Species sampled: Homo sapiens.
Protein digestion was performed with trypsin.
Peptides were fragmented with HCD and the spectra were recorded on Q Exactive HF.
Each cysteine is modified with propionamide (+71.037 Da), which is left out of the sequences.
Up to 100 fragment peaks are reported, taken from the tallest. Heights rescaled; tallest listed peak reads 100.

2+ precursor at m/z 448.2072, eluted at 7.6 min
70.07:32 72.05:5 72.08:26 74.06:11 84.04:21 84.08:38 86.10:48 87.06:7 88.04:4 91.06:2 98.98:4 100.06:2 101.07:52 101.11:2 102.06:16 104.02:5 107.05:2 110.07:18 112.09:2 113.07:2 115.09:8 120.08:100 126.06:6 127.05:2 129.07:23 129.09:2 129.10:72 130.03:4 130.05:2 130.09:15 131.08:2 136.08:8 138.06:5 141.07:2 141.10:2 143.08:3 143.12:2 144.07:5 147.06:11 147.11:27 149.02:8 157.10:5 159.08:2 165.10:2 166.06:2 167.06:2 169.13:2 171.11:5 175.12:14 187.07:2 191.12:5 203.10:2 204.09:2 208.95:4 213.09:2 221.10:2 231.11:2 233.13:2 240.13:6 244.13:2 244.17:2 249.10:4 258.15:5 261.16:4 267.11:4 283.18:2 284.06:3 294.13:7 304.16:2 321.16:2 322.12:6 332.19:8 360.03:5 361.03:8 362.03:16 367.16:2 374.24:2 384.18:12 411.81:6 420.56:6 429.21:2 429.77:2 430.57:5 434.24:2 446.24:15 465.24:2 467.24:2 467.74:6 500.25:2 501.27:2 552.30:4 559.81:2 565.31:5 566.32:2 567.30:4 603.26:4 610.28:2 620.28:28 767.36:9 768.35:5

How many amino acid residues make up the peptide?
8 residues in total.

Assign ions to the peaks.
84.04 -> Imm-Q-17, 84.08 -> Imm-K-17, 87.06 -> Imm-N, 101.07 -> a2, 101.11 -> Imm-K, 120.08 -> Imm-F, 129.07 -> b2, 129.10 -> y1-18, 130.09 -> y1-17, 147.11 -> y1, 258.15 -> y2-17, 332.19 -> y3, 384.18 -> y6^2, 429.21 -> y4-17, 446.24 -> y4, 603.26 -> y5-17, 620.28 -> y5, 767.36 -> y6

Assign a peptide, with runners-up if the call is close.
GAFCNGQK
Match confidence: confident

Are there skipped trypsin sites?
Missed cleavages: none.